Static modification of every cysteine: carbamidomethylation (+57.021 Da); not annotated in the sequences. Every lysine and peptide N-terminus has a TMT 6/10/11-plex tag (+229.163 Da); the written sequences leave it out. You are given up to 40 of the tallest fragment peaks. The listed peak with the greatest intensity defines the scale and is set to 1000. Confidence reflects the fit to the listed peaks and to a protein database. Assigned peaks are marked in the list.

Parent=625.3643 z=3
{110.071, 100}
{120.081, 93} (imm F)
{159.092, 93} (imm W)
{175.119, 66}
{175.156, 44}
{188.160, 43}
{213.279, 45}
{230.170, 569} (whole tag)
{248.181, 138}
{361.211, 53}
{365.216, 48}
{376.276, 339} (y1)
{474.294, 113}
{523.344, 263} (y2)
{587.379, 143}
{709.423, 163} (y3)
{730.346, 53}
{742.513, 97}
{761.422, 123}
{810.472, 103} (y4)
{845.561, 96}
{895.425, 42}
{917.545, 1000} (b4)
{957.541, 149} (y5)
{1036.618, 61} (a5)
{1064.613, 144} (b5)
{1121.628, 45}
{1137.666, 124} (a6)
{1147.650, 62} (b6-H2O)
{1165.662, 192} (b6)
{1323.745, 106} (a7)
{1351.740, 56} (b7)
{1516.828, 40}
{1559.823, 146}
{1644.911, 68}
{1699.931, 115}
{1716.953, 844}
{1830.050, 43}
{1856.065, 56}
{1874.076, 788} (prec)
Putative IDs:
* TKNDFTWFK 99%
Mods: only the fixed ones | Elemental formula: C81[13C]12H139N16[15N]3O21 | Calculated monoisotopic mass: 1873.0707 Da | Precursor mass error: +0.2 ppm | Bond coverage: 5 of 8 | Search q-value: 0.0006 | Neutral mass: 1873.071 Da | Stretches of unproven order: T1-D4

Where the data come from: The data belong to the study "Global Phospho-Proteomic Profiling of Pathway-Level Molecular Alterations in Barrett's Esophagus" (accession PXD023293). Origin (species): Homo sapiens. Sample details: material: esophageal biopsy; multiplexed: Barrett's esophagus, paired adjacent normal and non-Barrett's control biopsies. Peptides were produced with trypsin as the protease. Mass spectrometer used: Q Exactive HF-X. Peaks come from MaxQuant's processed lists, in which most multiply charged fragments are given as 1+.